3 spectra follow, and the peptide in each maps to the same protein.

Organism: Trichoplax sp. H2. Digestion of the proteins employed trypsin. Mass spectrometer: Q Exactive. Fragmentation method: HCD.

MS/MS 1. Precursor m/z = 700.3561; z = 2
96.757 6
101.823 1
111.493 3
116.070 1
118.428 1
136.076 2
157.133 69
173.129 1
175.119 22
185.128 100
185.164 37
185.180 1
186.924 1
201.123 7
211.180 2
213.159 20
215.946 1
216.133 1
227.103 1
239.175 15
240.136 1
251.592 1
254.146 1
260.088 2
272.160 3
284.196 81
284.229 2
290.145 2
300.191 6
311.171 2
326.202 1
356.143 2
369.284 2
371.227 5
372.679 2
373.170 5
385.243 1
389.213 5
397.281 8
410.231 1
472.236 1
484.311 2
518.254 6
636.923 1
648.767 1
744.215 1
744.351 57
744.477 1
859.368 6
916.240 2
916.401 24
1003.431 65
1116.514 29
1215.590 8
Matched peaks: {"a2": 157.133, "internal IS-28": 173.129, "y1": 175.119, "b2": 185.128, "internal IV-28": 185.164, "internal IS": 201.123, "internal IV": 213.159, "internal PE": 227.103, "internal SGD": 260.088, "b3": 284.196, "y2": 290.145, "internal VIS": 300.191, "internal PEE": 356.143, "a4": 369.284, "y6^2": 372.679, "internal ISGD": 373.170, "y3": 389.213, "b4": 397.281, "b5": 484.311, "y4": 518.254, "y6": 744.351, "y8": 916.401, "y9": 1003.431, "y10": 1116.514, "y11": 1215.590}
Assignment: AIVISGDPEEVDR
Conf.: high

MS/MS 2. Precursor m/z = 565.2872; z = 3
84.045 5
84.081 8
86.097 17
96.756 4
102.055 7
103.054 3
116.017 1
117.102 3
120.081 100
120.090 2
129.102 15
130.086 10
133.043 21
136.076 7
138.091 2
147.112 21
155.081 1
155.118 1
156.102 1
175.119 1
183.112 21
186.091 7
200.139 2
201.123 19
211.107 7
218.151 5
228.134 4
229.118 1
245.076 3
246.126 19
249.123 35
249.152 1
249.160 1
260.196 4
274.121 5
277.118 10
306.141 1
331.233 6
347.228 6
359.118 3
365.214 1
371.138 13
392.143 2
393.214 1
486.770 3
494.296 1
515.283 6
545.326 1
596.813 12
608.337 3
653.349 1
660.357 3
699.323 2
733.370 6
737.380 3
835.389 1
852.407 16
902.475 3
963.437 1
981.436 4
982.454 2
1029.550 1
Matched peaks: {"immonium E-18": 84.045, "immonium K-17": 84.081, "immonium L/I": 86.097, "a1": 102.055, "y1-18": 129.102, "y1-17": 130.086, "immonium C(cam)": 133.043, "immonium Y": 136.076, "y1": 147.112, "y2-18": 200.139, "a2": 201.123, "b2-18": 211.107, "y2": 218.151, "b2": 229.118, "y3": 331.233, "b3-18": 371.138, "y9^2": 486.770, "y10^2": 515.283, "y5": 545.326, "y11^2": 596.813, "y12^2": 653.349, "y6": 660.357, "y13^2": 733.370, "y10": 1029.550}
Assignment: EVC(cam)IYGPSKDVDLAK
Conf.: high
Probable second peptide in the scan: FEDENFSLK (2+), giving y2 260.196, b2 277.118, y3 347.228, b3 392.143, y4 494.296, y5 608.337, y6 737.380, y7 852.407

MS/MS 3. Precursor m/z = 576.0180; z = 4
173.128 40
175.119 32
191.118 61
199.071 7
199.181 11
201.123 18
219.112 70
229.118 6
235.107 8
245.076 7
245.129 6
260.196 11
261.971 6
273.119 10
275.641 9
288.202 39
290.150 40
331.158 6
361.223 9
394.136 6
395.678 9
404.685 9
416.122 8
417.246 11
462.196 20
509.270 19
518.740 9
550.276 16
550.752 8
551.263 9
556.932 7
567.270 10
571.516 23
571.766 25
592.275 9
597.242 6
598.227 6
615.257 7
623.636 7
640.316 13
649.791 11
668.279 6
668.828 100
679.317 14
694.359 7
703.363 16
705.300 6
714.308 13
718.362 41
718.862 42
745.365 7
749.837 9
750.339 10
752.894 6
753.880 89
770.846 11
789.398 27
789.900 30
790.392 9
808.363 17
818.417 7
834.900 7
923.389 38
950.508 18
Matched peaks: {"y1": 175.119, "b2-17": 199.071, "a3": 245.129, "b3": 273.119, "y4^2": 275.641, "y5-18^2": 331.158, "y6-18^2": 395.678, "y6^2": 404.685, "b4-17": 416.122, "y7^2": 462.196, "y8^2": 518.740, "y4": 550.276, "b10-18^2": 550.752, "y13^3": 556.932, "precursor-18^4": 571.516, "precursor-17^4": 571.766, "y9^2": 592.275, "b6-18": 615.257, "y15^3": 623.636, "y10^2": 649.791, "y5": 679.317, "y11-18^2": 705.300, "y11^2": 714.308, "y12^2": 770.846, "y6": 808.363, "y13^2": 834.900, "y7": 923.389}
Assignment: QSGC(cam)SIKIEDFIDEESC(cam)KR
Conf.: high

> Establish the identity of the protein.
K Homology domain-containing protein (TRIADDRAFT_64399, B3SCJ7, Trichoplax adhaerens).

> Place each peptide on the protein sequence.
QSGCSIKIEDFIDEESCKR (100-118), EVCIYGPSKDVDLAK (119-133), AIVISGDPEEVDR (202-214).

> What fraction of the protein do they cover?
21% coverage, from 47 of 229 residues.